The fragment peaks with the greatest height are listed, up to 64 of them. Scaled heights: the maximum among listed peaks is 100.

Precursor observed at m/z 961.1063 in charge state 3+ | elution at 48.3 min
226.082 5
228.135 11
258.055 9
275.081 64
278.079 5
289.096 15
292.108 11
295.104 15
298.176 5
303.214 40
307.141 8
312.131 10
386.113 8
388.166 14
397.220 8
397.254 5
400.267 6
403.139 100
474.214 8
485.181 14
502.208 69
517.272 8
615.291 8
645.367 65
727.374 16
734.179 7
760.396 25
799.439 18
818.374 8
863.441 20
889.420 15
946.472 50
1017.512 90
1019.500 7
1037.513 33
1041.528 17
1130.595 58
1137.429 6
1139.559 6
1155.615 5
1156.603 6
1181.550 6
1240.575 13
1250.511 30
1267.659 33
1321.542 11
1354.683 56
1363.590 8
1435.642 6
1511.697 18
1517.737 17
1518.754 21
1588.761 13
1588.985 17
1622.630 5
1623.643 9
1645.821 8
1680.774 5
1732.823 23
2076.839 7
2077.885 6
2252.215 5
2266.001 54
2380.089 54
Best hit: NC[Carbamidomethyl]QVIAC[Carbamidomethyl]STDSQYSHLAWDNLDRK - almost certain
Modifications: carbamidomethylation on C2 and carbamidomethylation on C7
Theoretical neutral mass: 2880.2919 Da
Precursor mass error: +1.8 ppm
Intensity explained: 62%
Fragment matches:
226.082 5 unknown
228.135 11 int QV
258.055 9 b2-NH3
275.081 64 b2
278.079 5 unknown
289.096 15 int C[Carbamidomethyl]Q
292.108 11 unknown
295.104 15 unknown
298.176 5 unknown
303.214 40 y2
307.141 8 unknown
312.131 10 unknown
386.113 8 b3-NH3
388.166 14 int C[Carbamidomethyl]QV
397.220 8 unknown
397.254 5 unknown
400.267 6 unknown
403.139 100 b3
474.214 8 a4
485.181 14 b4-NH3
502.208 69 b4
517.272 8 unknown
615.291 8 b5
645.367 65 y5
727.374 16 unknown
734.179 7 unknown
760.396 25 y6
799.439 18 unknown
818.374 8 unknown
863.441 20 unknown
889.420 15 unknown
946.472 50 y7
1017.512 90 y8
1019.500 7 unknown
1037.513 33 unknown
1041.528 17 unknown
1130.595 58 y9
1137.429 6 unknown
1139.559 6 unknown
1155.615 5 unknown
1156.603 6 unknown
1181.550 6 y20-H2O++
1240.575 13 unknown
1250.511 30 unknown
1267.659 33 y10
1321.542 11 unknown
1354.683 56 y11
1363.590 8 unknown
1435.642 6 unknown
1511.697 18 unknown
1517.737 17 y12
1518.754 21 unknown
1588.761 13 unknown
1588.985 17 unknown
1622.630 5 unknown
1623.643 9 unknown
1645.821 8 y13
1680.774 5 unknown
1732.823 23 unknown
2076.839 7 unknown
2077.885 6 unknown
2252.215 5 unknown
2266.001 54 unknown
2380.089 54 y20

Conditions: organism=Schistosoma mansoni. Sample conditions: material: esophageal fragment; time: adult, 45 days after mouse infection. The enzyme used for digestion was trypsin.